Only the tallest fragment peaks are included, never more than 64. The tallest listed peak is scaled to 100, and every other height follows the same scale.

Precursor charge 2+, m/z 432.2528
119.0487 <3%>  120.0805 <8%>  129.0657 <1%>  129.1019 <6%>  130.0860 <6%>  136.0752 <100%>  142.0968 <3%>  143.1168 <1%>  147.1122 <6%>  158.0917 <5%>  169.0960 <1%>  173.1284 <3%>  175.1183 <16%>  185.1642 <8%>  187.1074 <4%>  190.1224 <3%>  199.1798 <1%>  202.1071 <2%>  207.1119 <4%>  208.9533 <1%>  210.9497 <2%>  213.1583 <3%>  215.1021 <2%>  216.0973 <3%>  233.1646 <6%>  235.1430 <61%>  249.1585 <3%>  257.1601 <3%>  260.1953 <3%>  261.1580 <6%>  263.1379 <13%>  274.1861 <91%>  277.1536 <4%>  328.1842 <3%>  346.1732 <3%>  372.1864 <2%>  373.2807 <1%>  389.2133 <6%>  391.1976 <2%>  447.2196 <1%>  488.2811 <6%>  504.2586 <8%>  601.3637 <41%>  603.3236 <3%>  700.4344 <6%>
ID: YVLVDVR [near certain]
Elemental formula: C40H66N10O11
Theoretical neutral mass: 862.4913 Da
Intensity explained: 80%
Bonds covered: 6 of 6
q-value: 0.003
Protein match: Argininosuccinate synthase (DASC09_049070, A0AAV5QT51)
Location: 58-64
Residues whose order the peaks leave open: none
What each peak is:
119.0487 <3%>(n/a)  120.0805 <8%>(n/a)  129.0657 <1%>(n/a)  129.1019 <6%>(n/a)  130.0860 <6%>(n/a)  136.0752 <100%>(imm Y)  142.0968 <3%>(n/a)  143.1168 <1%>(n/a)  147.1122 <6%>(n/a)  158.0917 <5%>(y1-NH3)  169.0960 <1%>(n/a)  173.1284 <3%>(n/a)  175.1183 <16%>(y1)  185.1642 <8%>(int. VL-CO)  187.1074 <4%>(int. VD-CO)  190.1224 <3%>(n/a)  199.1798 <1%>(n/a)  202.1071 <2%>(n/a)  207.1119 <4%>(n/a)  208.9533 <1%>(n/a)  210.9497 <2%>(n/a)  213.1583 <3%>(int. VL)  215.1021 <2%>(int. VD)  216.0973 <3%>(n/a)  233.1646 <6%>(n/a)  235.1430 <61%>(a2)  249.1585 <3%>(n/a)  257.1601 <3%>(y2-NH3)  260.1953 <3%>(n/a)  261.1580 <6%>(n/a)  263.1379 <13%>(b2)  274.1861 <91%>(y2)  277.1536 <4%>(n/a)  328.1842 <3%>(int. LVD)  346.1732 <3%>(n/a)  372.1864 <2%>(y3-NH3)  373.2807 <1%>(n/a)  389.2133 <6%>(y3)  391.1976 <2%>(n/a)  447.2196 <1%>(n/a)  488.2811 <6%>(y4)  504.2586 <8%>(n/a)  601.3637 <41%>(y5)  603.3236 <3%>(n/a)  700.4344 <6%>(y6)

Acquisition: Sample organism: Saccharomycopsis capsularis. Sample details: strain: Y-17639; genotype: wild type; material: cells; medium: YM agar; time: 24 days; condition: sporulation. Digest: trypsin. Acquisition instrument: Q Exactive. Note that fragments of known charge are reported as if singly charged.